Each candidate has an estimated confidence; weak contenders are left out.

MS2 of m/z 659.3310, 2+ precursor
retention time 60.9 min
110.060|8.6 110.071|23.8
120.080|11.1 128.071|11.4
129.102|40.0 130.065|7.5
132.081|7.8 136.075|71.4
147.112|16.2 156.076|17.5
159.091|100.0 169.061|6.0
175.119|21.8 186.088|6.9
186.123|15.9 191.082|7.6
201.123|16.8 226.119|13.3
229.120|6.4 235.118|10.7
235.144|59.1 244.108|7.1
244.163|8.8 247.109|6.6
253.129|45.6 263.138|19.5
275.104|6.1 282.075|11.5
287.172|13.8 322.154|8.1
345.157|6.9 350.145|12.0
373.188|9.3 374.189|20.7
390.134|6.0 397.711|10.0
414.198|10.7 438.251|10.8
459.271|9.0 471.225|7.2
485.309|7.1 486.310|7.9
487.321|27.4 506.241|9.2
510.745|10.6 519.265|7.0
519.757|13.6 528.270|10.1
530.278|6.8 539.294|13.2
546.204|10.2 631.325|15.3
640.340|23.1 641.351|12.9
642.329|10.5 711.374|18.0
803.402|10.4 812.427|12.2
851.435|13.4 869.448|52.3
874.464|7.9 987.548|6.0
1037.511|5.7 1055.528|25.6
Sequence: VYWGTATTGKPH (firm, 99%)
Mods: none
Calculated monoisotopic mass: 1316.6513 Da
Error: -2.9 ppm
Matched intensity: 59%
Bonds covered: 9 of 11
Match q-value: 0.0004
Source protein: Tyrosine--tRNA ligase, cytoplasmic (Yars1, Q91WQ3)
Protein positions: 38-49
Protein's organism: Mus musculus
Stretches of unproven order: V1-Y2, G9-K10
Ions assigned:
* 156.076 = y1
* 253.129 = y2
* 438.251 = y4
* 539.294 = y5
* 640.340 = y6
* 711.374 = y7
* 812.427 = y8
* 869.448 = y9
* 1055.528 = y10
* 528.270 = y10++
* 263.138 = b2
* 506.241 = b4
* 235.118 = y2-H2O
* 397.711 = y8-H2O++
* 851.435 = y9-H2O
* 1037.511 = y10-H2O
* 519.265 = y10-H2O++
* 519.757 = y10-NH3++
* 235.144 = a2
* 186.123 = int(GK)
* 244.108 = int(WG)
* 287.172 = int(TGK)
* 345.157 = int(WGT)
* 110.071 = Imm-H
* 136.075 = Imm-Y
* 159.091 = Imm-W

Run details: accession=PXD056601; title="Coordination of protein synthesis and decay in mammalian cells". The sample was taken from Mus musculus. The enzyme used for digestion was trypsin. Instrument = Orbitrap Exploris 480; fragmentation = HCD.